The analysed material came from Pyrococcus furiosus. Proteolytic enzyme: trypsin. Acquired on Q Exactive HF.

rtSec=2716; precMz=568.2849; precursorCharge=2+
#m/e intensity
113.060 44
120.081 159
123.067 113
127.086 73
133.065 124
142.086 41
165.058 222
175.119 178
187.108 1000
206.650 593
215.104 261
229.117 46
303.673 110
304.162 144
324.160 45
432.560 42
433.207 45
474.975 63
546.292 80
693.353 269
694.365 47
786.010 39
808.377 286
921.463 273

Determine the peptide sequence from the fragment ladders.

With m/z 568.2849 and charge 2+, the precursor has a neutral mass of 1134.555 Da.

y series, C-terminal residue first, counted from water plus a proton (19.018):
y1 175.119: +156.101 = R
y2 304.162: +129.043 = E
y3 433.207: +129.045 = E
y4 546.292: +113.085 = L/I
y5 693.353: +147.061 = F
y6 808.377: +115.024 = D
y7 921.463: +113.086 = L/I
From the last y ion to the whole peptide (MH+): 214.10 = possibly D + V (order not shown)

What the steps support is {214.10}LDFLEER; they leave the rest open. L stands for leucine or isoleucine, which have the same mass.

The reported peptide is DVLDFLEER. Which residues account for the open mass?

Gap 214.10 -> DV (214.095)
The whole peptide comes to 1134.556 Da, against 1134.555 measured.

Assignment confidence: 0.99
Interpreted peaks:
mz,ion
175.119,y1+
304.162,y2+
433.207,y3+
546.292,y4+
693.353,y5+
808.377,y6+
921.463,y7+
215.104,b2+
187.108,a2+
229.117,int(LD)
120.081,imm(F)